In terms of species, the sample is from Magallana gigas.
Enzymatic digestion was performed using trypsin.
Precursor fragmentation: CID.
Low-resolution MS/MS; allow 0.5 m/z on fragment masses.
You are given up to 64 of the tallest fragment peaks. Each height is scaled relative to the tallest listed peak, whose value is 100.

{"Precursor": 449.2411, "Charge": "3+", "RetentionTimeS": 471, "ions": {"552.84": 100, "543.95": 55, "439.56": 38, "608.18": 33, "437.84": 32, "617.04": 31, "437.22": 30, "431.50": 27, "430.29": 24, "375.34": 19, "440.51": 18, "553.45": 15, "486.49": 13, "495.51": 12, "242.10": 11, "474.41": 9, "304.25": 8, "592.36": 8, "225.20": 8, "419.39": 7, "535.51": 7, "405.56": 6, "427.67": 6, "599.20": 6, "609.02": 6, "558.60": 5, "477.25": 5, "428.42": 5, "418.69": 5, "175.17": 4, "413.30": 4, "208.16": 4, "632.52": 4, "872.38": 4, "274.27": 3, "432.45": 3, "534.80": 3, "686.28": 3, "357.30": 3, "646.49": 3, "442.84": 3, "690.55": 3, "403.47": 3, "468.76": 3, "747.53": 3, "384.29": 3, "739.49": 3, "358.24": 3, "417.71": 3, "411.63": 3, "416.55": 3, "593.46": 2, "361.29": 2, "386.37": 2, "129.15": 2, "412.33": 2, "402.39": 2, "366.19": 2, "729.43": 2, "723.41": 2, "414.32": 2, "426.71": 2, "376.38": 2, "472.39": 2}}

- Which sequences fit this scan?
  {"IQDNKDGTVTVR": 0.99}

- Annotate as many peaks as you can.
    552.84 y10(2+)
  543.95 y10-H2O(2+)
  617.04 y11(2+)
  375.34 y3
  486.49 b9(2+) or y9-H2O(2+)
  495.51 y9(2+)
  242.10 b2
  474.41 y4
  599.20 b5
  175.17 y1
  632.52 y6
  872.38 b8
  274.27 y2
  747.53 y7
  386.37 b7(2+)
  376.38 y3+i

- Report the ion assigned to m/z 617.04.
  For m/z 617.04, the assignment is y11(2+): the last 11 residues (QDNKDGTVTVR), charge 2+.

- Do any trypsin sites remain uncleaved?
  The sequence shows 1: after K5.

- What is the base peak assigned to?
  m/z 552.84: y10(2+), the last 10 residues (DNKDGTVTVR), charge 2+.

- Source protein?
  Filamin-C (CGI_10003521, K1PW06), residues 2173 to 2184; number of other genes with the same peptide: 1.